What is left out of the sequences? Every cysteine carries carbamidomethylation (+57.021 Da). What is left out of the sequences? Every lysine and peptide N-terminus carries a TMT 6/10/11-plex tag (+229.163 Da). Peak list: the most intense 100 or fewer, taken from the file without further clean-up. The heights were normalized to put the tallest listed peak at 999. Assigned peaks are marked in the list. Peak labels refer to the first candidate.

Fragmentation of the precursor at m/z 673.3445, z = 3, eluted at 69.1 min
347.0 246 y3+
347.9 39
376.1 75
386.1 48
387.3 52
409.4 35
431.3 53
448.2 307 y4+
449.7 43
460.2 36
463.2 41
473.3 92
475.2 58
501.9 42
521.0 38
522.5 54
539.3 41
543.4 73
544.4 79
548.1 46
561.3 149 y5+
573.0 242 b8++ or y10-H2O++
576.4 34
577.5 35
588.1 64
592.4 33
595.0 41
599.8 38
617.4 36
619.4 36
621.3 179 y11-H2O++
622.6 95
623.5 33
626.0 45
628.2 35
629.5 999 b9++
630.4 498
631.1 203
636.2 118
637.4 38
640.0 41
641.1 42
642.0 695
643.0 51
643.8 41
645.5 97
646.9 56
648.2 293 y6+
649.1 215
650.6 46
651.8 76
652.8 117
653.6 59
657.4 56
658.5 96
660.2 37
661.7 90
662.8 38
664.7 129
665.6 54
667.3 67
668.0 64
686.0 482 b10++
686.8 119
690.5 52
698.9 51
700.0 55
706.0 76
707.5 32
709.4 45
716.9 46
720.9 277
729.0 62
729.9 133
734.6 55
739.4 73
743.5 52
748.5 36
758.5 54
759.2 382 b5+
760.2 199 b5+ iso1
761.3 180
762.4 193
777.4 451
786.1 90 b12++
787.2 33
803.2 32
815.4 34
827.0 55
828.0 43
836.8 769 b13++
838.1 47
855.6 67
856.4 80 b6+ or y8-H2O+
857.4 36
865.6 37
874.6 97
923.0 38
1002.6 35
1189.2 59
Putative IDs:
1. QQGSEPCQILSLTGDR 0.99
Elemental formula: C80[13C]4H141N24[15N]O30S
Error: +0.8 ppm
Intensity explained: 38%
Taxon: Mus musculus

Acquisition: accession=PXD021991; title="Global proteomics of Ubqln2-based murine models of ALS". The study's record names Homo sapiens and Mus musculus. The sample: material: hippocampus; tmt channels: Ubqln2 knockout and wild type littermates mixed; method: TMT10-plex SPS-MS3, Orbitrap Fusion; fraction: 1. Peptides were produced with trypsin as the protease. Spectra were acquired by CID fragmentation. Fragment m/z values are accurate only to about 0.5.